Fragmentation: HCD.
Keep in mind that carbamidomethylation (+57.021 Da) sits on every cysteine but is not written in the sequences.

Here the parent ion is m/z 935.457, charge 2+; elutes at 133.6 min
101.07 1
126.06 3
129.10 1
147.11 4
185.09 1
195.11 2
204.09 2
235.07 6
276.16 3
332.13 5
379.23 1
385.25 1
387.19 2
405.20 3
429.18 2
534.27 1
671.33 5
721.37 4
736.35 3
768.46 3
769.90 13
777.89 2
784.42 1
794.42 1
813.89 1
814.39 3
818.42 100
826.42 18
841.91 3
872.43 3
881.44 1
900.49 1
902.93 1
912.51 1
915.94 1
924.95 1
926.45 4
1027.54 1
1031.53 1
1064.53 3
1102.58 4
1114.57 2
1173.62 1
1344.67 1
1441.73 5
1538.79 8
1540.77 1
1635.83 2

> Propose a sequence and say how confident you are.
M(ox)SPPPGNAGPVIMSIEEK
Probability correct: 0.99

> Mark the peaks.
{"y1-H2O": 129.10, "y1": 147.11, "int SP": 185.09, "int PP": 195.11, "b2": 235.07, "y2": 276.16, "b3": 332.13, "y3-H2O": 387.19, "y3": 405.20, "b4": 429.18, "int PPPGNA": 534.27, "y14^2": 721.37, "y6": 736.35, "y15^2": 769.90, "y16^2": 818.42, "p-H2O^2": 926.45, "y9-H2O": 1027.54, "y10": 1102.58, "y11": 1173.62, "y13": 1344.67, "y14": 1441.73, "y15": 1538.79, "y16": 1635.83}

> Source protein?
Polyadenylate-binding protein 2 (PABPN1, Q86U42), residues 149 to 166.

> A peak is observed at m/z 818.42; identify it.
The peak at m/z 818.42 is y16^2: the last 16 residues (PPPGNAGPVIMSIEEK), charge 2+.